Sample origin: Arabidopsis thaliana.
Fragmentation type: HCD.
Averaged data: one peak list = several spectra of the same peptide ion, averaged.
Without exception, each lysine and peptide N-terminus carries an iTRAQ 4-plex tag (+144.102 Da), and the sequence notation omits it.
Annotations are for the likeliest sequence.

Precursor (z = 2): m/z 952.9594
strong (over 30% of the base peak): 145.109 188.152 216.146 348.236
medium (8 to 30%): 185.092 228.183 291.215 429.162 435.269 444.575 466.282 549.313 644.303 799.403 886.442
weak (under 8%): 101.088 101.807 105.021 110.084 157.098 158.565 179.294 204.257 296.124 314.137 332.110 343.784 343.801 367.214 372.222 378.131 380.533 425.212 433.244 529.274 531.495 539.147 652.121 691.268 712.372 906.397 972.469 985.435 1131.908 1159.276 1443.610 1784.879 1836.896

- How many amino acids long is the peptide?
  It has 15 residues.

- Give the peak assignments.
  145.109 cleaved tag, 157.098 int. PS-CO, 185.092 int. PS, 188.152 a1, 216.146 b1, 291.215 y1, 296.124 int. PSE-H2O, 314.137 int. PSE, 332.110 int. SED, 348.236 y2, 378.131 int. DFD, 429.162 int. PSED, 435.269 y3, 529.274 b4, 549.313 y4, 644.303 b5, 712.372 y5, 799.403 y6, 886.442 y7, 906.397 b7

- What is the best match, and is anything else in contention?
  APSEDFDLSSYNSGK
Conf.: almost certain, 99%
Not ruled out: none close

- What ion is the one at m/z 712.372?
  Ion y5 is the peak at m/z 712.372: the last 5 residues (YNSGK), charge 1+.

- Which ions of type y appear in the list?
  y1, y2, y3, y4, y5, y6 and y7.

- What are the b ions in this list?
  b1, b4, b5 and b7.